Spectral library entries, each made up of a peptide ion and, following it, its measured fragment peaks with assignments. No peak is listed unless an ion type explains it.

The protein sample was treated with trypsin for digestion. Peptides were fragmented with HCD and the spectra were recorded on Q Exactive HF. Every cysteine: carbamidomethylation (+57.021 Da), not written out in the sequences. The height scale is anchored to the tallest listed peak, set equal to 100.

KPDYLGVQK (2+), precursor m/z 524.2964
- 129.102 / 100 (y1-18)
- 919.489 / 96 (y8)
- 258.145 / 39 (y2-17)
- 147.113 / 38 (y1)
- 130.086 / 35 (y1-17)
- 773.423 / 33 (b7)
- 822.437 / 32 (y7)
- 431.262 / 27 (y4)
- 707.408 / 25 (y6)
- 674.351 / 24 (b6)
- 376.151 / 24 (internal PDY)
- 257.160 / 23 (y2-18)
- 101.072 / 22 (immonium Q)
- 226.155 / 20 (b2)
- 275.172 / 20 (y2)
- 546.256 / 18 (internal PDYLG)
- 460.248 / 18 (y8(2+))
- 617.331 / 17 (b5)
- 645.325 / 17 (internal PDYLGV)
- 902.466 / 16 (y8-17)
- 213.087 / 15 (internal PD)
- 285.155 / 14 (internal GVQ)
- 515.786 / 13 (parent-17(2+))
- 313.187 / 13 (a3)
- 901.479 / 13 (b8)
- 544.346 / 13 (y5)
- 171.113 / 12 (internal LG)
- 323.171 / 11 (b3-18)
- 209.128 / 10 (b2-17)
- 745.428 / 10 (a7)
- 143.118 / 9 (internal LG-28)
- 341.182 / 8 (b3)
- 489.234 / 8 (internal PDYL)
- 756.397 / 7 (b7-17)
- 185.092 / 7 (internal PD-28)
- 374.239 / 7 (y3)
- 449.202 / 7 (internal DYLG)
- 515.291 / 7 (parent-18(2+))
- 884.451 / 6 (b8-17)
- 136.076 / 6 (immonium Y)
Confidence in the match: very strong, 99%